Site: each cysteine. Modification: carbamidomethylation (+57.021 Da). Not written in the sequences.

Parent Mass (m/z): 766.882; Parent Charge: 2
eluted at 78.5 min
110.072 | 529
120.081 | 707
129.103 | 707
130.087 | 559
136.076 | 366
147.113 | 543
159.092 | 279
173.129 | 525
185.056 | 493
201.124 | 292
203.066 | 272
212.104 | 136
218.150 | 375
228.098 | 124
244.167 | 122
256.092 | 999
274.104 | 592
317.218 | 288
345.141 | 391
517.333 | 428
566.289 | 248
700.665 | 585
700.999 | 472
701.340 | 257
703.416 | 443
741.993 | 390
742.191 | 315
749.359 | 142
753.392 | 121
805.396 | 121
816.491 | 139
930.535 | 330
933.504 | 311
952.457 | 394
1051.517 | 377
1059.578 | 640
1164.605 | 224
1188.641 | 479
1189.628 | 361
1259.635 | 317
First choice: DSAAEENLWSLVAK
Match confidence: 0.99
Competing matches: none close
Modifications: none
Theoretical neutral mass: 1531.7518 Da
Intensity explained: 54%
From protein: Zinc finger BED domain-containing protein 4 (ZBED4, O75132)
Residues: 1057-1070
Neutral mass: 1531.749 Da
Fragment annotation:
110.072 | 529 unassigned
120.081 | 707 unassigned
129.103 | 707 y1-H2O
130.087 | 559 y1-NH3
136.076 | 366 unassigned
147.113 | 543 y1
159.092 | 279 W immonium
173.129 | 525 unassigned
185.056 | 493 b2-H2O
201.124 | 292 y2-NH3
203.066 | 272 b2
212.104 | 136 unassigned
218.150 | 375 y2
228.098 | 124 unassigned
244.167 | 122 unassigned
256.092 | 999 b3-H2O
274.104 | 592 b3
317.218 | 288 y3
345.141 | 391 b4
517.333 | 428 y5
566.289 | 248 unassigned
700.665 | 585 unassigned
700.999 | 472 unassigned
701.340 | 257 unassigned
703.416 | 443 y6
741.993 | 390 unassigned
742.191 | 315 unassigned
749.359 | 142 unassigned
753.392 | 121 unassigned
805.396 | 121 unassigned
816.491 | 139 y7
930.535 | 330 y8
933.504 | 311 unassigned
952.457 | 394 unassigned
1051.517 | 377 unassigned
1059.578 | 640 y9
1164.605 | 224 unassigned
1188.641 | 479 y10
1189.628 | 361 unassigned
1259.635 | 317 unassigned

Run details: The sample was obtained from Homo sapiens. Sample details: strain: U2OS; treatment: untreated; time: 0 h; extract: His10-SUMO-2 conjugate purification (denaturing). The proteins were cleaved with trypsin. Fragmentation = HCD.